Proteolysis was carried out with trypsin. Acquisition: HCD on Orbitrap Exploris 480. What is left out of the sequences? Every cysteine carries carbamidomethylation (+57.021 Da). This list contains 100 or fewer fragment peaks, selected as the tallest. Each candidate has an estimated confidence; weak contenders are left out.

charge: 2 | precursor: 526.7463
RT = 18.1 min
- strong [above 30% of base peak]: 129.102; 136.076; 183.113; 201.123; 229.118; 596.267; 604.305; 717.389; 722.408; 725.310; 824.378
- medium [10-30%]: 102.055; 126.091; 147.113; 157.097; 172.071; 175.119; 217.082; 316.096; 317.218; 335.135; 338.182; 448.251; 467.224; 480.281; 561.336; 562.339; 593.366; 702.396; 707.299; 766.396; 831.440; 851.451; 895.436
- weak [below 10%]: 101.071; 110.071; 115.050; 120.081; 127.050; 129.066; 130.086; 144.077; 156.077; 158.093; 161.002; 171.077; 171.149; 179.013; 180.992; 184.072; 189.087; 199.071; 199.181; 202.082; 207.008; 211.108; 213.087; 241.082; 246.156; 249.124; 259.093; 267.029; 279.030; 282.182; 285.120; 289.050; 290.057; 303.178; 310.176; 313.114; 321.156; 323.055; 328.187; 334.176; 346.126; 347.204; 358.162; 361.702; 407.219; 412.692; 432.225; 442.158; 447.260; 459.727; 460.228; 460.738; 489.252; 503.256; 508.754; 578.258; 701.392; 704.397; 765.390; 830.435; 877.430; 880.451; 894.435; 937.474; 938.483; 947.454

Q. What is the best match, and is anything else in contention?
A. EVVEQ[Deamidated]EYR
Probability: 0.99

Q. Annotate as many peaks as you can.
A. {"a1": 102.055, "imm(Y)": 136.076, "y1-NH3": 158.093, "y1": 175.119, "a2": 201.123, "b2-H2O": 211.108, "b2": 229.118, "internal EQ[Deamidated]-H2O": 241.082, "internal EQ[Deamidated]": 259.093, "b3-H2O": 310.176, "y2-NH3": 321.156, "b3": 328.187, "y2": 338.182, "internal VEQ[Deamidated]": 358.162, "y6 2+": 412.692, "y3": 467.224, "y4-H2O": 578.258, "y4": 596.267, "y5-H2O": 707.299, "y5": 725.310, "y6": 824.378}